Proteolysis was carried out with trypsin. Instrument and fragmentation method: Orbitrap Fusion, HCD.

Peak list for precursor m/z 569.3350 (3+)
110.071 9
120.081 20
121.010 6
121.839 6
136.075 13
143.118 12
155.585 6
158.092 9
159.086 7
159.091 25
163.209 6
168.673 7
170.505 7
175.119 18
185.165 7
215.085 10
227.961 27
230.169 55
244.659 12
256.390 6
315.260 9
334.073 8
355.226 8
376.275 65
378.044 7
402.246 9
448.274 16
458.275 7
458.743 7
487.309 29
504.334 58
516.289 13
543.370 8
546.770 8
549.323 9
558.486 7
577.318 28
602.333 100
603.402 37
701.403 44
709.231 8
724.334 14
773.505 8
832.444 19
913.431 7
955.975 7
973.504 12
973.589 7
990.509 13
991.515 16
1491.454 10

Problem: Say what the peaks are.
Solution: 602.333 [b4], 376.275 [y1], 504.334 [y2], 230.169 [cleaved tag], 701.403 [b5], 603.402 [y3], 487.309 [b3], 832.444 [b6], 991.515 [b8 iso1], 990.509 [b8], 773.505 [y5]

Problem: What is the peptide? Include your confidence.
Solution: [+229.1629]-TVGDVMTGIVQK[+229.1629]
Chance of being right: 99%

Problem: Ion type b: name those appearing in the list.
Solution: b3, b4, b5, b6 and b8.

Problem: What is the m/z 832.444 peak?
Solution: Peak m/z 832.444 -> b6: the first 6 residues (TVGDVM), charge 1+.

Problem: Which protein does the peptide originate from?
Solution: Protein mini spindles (msps, Q9VEZ3), residues 85 to 96; it is shared, with other genes numbering 1.